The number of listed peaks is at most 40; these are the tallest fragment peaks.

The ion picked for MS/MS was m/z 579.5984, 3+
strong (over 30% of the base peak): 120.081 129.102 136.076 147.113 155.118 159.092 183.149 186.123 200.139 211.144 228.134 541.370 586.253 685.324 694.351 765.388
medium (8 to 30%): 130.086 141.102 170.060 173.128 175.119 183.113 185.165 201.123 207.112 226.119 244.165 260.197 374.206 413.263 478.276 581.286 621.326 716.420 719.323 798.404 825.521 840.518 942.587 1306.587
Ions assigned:
ion	m/z
y1	175.119
y4	478.276
y6	694.351
y7	765.388
immonium F	120.081
immonium Y	136.076
Sequence: M[+15.9949]DATSYSSIASEFGVR - 0.90
Mods: oxidation on M1
Matched intensity: 23%
Bonds covered: 4 of 15
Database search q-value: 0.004
Taxon: Homo sapiens
Order not shown by the fragments: M1-I9, S11-E12, F13-V15

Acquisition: The sample originates from Homo sapiens. Recorded for this sample: strain: SUM159; material: cancer cells; resistance: MZ1-resistant; extract: total proteome. Proteins were subjected to digestion with trypsin. Fragmentation technique: HCD.